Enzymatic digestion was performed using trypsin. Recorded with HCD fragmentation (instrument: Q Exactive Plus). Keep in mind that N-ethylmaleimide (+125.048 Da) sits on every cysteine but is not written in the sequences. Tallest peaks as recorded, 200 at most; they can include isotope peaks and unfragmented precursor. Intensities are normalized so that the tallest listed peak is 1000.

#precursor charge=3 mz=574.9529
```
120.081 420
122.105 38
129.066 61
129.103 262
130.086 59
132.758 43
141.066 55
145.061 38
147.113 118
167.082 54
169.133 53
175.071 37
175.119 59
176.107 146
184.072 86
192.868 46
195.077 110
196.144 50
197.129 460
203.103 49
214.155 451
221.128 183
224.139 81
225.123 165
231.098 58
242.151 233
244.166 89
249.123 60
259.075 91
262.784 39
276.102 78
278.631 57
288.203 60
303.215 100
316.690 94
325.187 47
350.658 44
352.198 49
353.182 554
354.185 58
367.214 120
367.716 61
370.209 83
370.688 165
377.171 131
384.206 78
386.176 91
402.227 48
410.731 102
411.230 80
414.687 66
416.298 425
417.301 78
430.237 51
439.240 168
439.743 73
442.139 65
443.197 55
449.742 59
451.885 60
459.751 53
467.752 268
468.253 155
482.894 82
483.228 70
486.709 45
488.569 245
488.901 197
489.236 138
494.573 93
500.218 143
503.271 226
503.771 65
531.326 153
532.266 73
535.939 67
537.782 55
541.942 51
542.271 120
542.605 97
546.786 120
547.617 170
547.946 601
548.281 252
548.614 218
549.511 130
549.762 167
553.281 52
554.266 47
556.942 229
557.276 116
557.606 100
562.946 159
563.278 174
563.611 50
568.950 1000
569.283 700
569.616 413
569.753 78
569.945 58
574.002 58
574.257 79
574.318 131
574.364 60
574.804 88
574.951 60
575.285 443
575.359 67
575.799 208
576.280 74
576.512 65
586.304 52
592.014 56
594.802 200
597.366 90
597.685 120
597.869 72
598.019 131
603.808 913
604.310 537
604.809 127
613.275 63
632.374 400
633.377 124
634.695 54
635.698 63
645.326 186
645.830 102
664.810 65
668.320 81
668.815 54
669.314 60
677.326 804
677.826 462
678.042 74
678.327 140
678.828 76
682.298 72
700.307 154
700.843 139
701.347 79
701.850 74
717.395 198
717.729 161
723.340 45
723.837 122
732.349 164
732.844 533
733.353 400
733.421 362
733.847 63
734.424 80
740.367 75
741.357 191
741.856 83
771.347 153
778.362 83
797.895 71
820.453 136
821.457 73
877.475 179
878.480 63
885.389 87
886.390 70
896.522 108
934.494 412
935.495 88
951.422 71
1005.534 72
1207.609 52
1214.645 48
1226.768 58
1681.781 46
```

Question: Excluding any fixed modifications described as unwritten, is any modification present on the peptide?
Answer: Yes. Modification(s): oxidation on M4.

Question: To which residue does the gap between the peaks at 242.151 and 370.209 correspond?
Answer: Between the peaks lies a gap of 128.058, matching glutamine (Q), for which the residue mass is 128.059.

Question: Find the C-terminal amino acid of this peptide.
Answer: Residue: lysine (K).

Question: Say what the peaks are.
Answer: 129.066 = internal-AG; 129.103 = y1-H2O; 130.086 = y1-NH3; 145.061 = internal-GS; 147.113 = y1; 203.103 = internal-TT; 214.155 = a2; 224.139 = b2-H2O; 225.123 = b2-NH3; 242.151 = b2; 276.102 = internal-QM[+15.9949]; 303.215 = y2; 316.690 = y5++; 352.198 = b3-H2O; 353.182 = b3-NH3; 354.185 = b3-NH3 isotope; 367.214 = y6++; 367.716 = y6++ isotope; 370.209 = b3; 410.731 = y7++; 411.230 = y7++ isotope; 416.298 = y3; 417.301 = y3 isotope; 430.237 = y8-H2O++; 439.240 = y8++; 439.743 = y8++ isotope; 451.885 = y14+++; 467.752 = y9++; 468.253 = y9++ isotope; 494.573 = y15+++; 500.218 = b4-NH3; 503.271 = y10++; 503.771 = y10++ isotope; 531.326 = y4; 532.266 = y16+++; 537.782 = y11-H2O++; 546.786 = y11++; 568.950 = precursor-H2O+++; 569.283 = precursor-H2O+++ isotope; 569.616 = precursor-H2O+++ 2nd isotope; 574.951 = precursor+++; 594.802 = y13-H2O++; 603.808 = y13++; 604.310 = y13++ isotope; 604.809 = y13++ 2nd isotope; 613.275 = b6-H2O; 632.374 = y5; 633.377 = y5 isotope; 645.326 = y14-CH4SO++; 645.830 = y14-CH4SO++ isotope; 668.320 = y14-H2O++; 668.815 = y14-H2O++ isotope; 669.314 = y14-H2O++ 2nd isotope; 677.326 = y14++; 677.826 = y14++ isotope; 678.327 = y14++ 2nd isotope; 678.828 = y14++ 3rd isotope; 700.307 = b7-H2O; 732.349 = y15-H2O++; 732.844 = y15-NH3++; 733.421 = y6; 734.424 = y6 isotope; 741.357 = y15++; 741.856 = y15++ isotope; 771.347 = b8-H2O; 797.895 = y16++; 820.453 = y7; 821.457 = y7 isotope; 877.475 = y8; 878.480 = y8 isotope; 885.389 = b10-H2O; 886.390 = b10-H2O isotope; 934.494 = y9; 935.495 = y9 isotope; 1005.534 = y10

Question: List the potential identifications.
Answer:
- QLQM[+15.9949]GGSAGGSTTDIRK | 99%